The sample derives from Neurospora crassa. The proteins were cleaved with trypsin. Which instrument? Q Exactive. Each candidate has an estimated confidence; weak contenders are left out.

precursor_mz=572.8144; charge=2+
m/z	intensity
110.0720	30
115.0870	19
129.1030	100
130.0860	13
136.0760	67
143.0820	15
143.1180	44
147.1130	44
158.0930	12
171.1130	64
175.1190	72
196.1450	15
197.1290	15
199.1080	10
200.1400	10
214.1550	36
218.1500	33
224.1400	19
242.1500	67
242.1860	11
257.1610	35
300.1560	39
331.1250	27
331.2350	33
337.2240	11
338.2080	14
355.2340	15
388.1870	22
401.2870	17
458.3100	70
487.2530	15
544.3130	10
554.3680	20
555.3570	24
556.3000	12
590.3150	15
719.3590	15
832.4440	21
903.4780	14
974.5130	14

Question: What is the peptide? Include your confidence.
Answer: VAAALENDTLK [99%]

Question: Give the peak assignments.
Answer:
129.1030	y1-H2O
130.0860	y1-NH3
143.1180	a2
147.1130	y1
171.1130	b2
214.1550	a3
224.1400	b3-H2O
242.1500	b3
242.1860	y2-H2O
331.1250	int. NDT
590.3150	y5
719.3590	y6
832.4440	y7
903.4780	y8
974.5130	y9

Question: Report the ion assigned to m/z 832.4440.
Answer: m/z 832.4440 is assigned as y7, that is, the last 7 residues (LENDTLK), charge 1+.

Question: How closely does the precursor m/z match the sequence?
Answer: Calculation gives m/z 572.8141, hence an error of +0.6 ppm.

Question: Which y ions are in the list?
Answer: y1, y5, y6, y7, y8 and y9.